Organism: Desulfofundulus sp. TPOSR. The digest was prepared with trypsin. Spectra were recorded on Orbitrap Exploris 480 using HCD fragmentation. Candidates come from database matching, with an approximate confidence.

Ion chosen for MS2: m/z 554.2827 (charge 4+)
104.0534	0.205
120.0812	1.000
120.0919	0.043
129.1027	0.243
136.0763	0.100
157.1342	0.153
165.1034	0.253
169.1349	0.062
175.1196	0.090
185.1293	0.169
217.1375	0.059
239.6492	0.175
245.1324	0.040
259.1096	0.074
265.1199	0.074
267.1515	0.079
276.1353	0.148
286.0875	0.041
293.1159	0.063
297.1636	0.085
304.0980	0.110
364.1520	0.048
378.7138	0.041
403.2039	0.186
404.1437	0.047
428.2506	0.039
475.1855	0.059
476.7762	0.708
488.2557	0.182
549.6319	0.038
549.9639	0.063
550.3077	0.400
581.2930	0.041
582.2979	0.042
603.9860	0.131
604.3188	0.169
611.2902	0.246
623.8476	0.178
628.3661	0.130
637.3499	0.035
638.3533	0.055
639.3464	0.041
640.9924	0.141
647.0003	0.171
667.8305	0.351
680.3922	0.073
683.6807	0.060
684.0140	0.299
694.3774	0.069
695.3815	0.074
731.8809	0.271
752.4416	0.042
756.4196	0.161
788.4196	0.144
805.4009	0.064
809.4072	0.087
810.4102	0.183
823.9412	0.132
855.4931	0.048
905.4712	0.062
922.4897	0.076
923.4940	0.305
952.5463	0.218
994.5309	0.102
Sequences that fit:
#1 FQEYALKLDMGLPDDFRR [almost certain]
Modified residues: none
Formula: C100H152N26O29S
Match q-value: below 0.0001
Source protein: CRISPR-associated protein TM1802 (Cas_TM1802) (SAMN02745219_03415, A0A1M6MEN3)
Residues: 636-653
Measured neutral mass: 2213.102 Da
Residues whose order the peaks leave open: F1-Q2, D9-M10, G11-L12, P13-D14, F16-R17
Peak annotations:
104.0534: imm. M
120.0812: imm. F
136.0763: imm. Y
157.1342: internal-AL-CO
175.1196: y1+
185.1293: internal-AL
239.6492: y3++
259.1096: b2-NH3+
265.1199: internal-EY-CO
276.1353: b2+
293.1159: internal-EY
297.1636: y4++
364.1520: internal-EYA
403.2039: y6++
475.1855: internal-PDDF
488.2557: y8++
549.6319: y14+++
549.9639: y14+++ iso1
603.9860: y15+++
604.3188: y15+++ iso1
611.2902: y10++
647.0003: y16+++
667.8305: y11++
731.8809: y12++
788.4196: y13++
805.4009: y6+
823.9412: y14++
905.4712: y15++
Apparently also in the isolation window: GDMLFFPVGAPKPMR, charge 3, m/z 554.96; its peaks: b3+ 304.0980, y5+ 628.3661, y7+ 756.4196, y8+ 855.4931, y9+ 952.5463